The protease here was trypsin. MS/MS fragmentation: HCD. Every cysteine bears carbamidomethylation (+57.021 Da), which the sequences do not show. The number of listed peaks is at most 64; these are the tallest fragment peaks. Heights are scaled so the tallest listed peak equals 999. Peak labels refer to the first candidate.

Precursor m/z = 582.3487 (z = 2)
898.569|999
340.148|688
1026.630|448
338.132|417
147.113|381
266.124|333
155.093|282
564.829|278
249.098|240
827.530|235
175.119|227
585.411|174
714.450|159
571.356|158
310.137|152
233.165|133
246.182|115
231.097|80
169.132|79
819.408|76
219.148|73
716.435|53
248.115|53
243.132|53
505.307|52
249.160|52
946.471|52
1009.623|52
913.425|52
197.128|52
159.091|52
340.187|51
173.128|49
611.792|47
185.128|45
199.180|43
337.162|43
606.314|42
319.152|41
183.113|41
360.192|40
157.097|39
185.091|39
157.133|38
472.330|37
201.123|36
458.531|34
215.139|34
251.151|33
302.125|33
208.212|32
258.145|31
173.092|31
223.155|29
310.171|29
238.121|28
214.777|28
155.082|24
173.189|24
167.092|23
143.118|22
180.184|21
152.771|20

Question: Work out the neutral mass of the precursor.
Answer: Neutral mass = 2 × (m/z − 1.00728) = 1162.683 Da.

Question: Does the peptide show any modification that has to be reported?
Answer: None.

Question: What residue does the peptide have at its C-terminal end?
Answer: R, that is, arginine.

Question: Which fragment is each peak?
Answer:
* 175.119 = y1
* 585.411 = y5
* 714.450 = y6
* 827.530 = y7
* 898.569 = y8
* 1026.630 = y9
* 266.124 = b2
* 337.162 = b3
* 505.307 = y9-17^2
* 248.115 = b2-18
* 249.098 = b2-17
* 319.152 = b3-18
* 157.133 = int AL-28
* 185.128 = int AL
* 215.139 = int LE-28
* 243.132 = int LE

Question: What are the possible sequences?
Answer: HQALELLALR (0.99)

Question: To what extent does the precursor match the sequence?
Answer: m/z calculated: 582.3484. Resulting error: +0.5 ppm.